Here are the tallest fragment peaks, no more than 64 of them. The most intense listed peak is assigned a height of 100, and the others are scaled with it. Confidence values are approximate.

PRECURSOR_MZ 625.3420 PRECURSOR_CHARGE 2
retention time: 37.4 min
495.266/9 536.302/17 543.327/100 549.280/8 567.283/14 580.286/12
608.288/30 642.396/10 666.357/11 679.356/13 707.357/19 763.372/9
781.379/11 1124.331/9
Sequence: EIIIDVPLASR, carrying an aluminium ion in place of three protons (+23.958 Da) at an undetermined site
How sure: 0.40
Ion assignments:
y5 543.33
b5 608.29
y6 642.40
b6 707.36
y7-H2O 763.37
y7 781.38

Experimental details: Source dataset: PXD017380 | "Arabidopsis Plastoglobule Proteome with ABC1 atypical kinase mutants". Sample origin: Arabidopsis thaliana. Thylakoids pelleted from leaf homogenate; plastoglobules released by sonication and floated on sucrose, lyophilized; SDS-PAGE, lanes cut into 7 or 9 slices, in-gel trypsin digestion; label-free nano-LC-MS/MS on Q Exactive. Experimental condition: strain: Col-0; time: 2.5 weeks growth; medium: soil, 16 hour photoperiod. The sample was digested using trypsin. The mass spectrometer used for acquisition was Q Exactive.